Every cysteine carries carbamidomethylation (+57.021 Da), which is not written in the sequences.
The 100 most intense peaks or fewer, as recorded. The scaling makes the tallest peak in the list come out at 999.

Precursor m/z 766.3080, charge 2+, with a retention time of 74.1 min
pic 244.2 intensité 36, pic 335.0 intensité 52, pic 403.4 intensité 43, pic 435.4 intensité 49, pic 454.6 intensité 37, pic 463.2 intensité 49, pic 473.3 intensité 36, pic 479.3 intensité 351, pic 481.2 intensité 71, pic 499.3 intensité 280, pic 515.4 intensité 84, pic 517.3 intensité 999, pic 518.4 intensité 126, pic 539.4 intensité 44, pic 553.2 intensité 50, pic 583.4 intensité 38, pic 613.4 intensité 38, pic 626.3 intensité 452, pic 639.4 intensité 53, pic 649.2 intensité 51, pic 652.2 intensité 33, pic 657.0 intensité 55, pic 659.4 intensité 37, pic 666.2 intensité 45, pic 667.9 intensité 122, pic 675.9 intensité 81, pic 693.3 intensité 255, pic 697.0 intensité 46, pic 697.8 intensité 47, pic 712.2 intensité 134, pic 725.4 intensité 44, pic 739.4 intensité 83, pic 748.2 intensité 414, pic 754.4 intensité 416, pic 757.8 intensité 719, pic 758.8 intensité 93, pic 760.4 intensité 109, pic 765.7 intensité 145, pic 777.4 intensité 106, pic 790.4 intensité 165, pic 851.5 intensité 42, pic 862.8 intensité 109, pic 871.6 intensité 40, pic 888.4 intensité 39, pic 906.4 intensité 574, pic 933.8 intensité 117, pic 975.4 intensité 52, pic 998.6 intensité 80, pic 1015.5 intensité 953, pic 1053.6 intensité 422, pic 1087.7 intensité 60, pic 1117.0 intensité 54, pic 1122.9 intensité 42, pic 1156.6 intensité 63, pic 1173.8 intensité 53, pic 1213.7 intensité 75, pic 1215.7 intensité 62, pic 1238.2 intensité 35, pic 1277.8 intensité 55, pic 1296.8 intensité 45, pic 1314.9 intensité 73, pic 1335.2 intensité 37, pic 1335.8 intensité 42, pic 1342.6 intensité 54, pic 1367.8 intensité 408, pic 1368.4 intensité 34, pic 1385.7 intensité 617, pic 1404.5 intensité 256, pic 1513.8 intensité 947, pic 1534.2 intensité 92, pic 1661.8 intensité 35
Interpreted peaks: y4 479.3 | y5 +F 626.3 | y8 +PYE 1015.5 | b2 +KD 244.2 | b5 +DGT 517.3 | b7 +PY 777.4 | b8 +E 906.4 | b9 +F 1053.6 | b12 +CTA 1385.7 | y8-NH3 998.6 | y10-NH3 1156.6 | b5-H2O 499.3 | b7-NH3 760.4 | b8-H2O 888.4 | b5 isotope 518.4
Sequence: KDDGTPYEFCTAQ, 99%
Molecular formula: C65H94N16O25S; Theoretical neutral mass: 1530.6297 Da; Bond coverage: 6 of 12; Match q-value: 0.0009; Source protein: Immunoglobulin-like fold-containing and DUF5011 (dnl_07800, A0A975B4D6); Position in protein: 570-582

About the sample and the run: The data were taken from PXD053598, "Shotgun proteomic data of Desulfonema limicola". The specimen is from Desulfonema limicola str. Jadebusen. Protein cleavage by trypsin. Tandem mass spectra were obtained on Bruker Daltonics amaZon series. Fragment m/z values are accurate only to about 0.5.